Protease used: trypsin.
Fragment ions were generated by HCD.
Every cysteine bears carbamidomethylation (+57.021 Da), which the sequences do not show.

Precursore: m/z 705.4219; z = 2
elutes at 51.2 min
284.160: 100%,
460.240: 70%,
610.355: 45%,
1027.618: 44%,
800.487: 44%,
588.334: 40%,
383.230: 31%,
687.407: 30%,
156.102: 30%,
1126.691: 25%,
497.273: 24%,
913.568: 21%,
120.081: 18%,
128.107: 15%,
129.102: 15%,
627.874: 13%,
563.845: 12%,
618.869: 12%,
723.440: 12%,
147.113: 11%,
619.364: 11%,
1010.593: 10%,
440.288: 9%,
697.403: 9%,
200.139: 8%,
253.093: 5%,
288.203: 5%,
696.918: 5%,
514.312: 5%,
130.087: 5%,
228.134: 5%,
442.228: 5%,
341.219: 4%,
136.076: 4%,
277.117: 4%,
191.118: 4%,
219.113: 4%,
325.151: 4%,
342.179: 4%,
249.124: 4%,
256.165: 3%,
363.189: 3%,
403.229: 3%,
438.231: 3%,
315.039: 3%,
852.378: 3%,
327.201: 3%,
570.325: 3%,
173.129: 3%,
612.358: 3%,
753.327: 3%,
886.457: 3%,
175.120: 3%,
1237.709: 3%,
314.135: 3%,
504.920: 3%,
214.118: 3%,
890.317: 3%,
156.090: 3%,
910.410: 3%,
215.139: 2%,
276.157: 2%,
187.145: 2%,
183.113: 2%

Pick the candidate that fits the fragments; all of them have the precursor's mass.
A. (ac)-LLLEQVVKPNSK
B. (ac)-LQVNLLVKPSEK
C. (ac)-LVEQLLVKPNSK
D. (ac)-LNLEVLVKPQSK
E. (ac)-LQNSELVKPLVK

Answer: B
b and y ions that find a matching peak: 3 for A, 19 for B, 3 for C, 6 for D and 6 for E.

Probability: 99%
Identified fragments:
147.11 y1
276.16 y2
363.19 y3
460.24 y4
588.33 y5
687.41 y6
800.49 y7
913.57 y8
1027.62 y9
514.31 y9^2
1126.69 y10
563.85 y10^2
627.87 y11^2
156.10 b1
284.16 b2
383.23 b3
497.27 b4
610.36 b5
723.44 b6
129.10 y1-H2O
130.09 y1-NH3
442.23 y4-H2O
570.33 y5-H2O
1010.59 y9-NH3
1237.71 y11-NH3
618.87 y11-H2O^2
619.36 y11-NH3^2
128.11 a1
256.17 a2
200.14 QV-CO internal
214.12 VN internal
228.13 QV internal
314.14 PSE internal
327.20 VNL internal
341.22 NLL internal
342.18 QVN internal
440.29 VNLL internal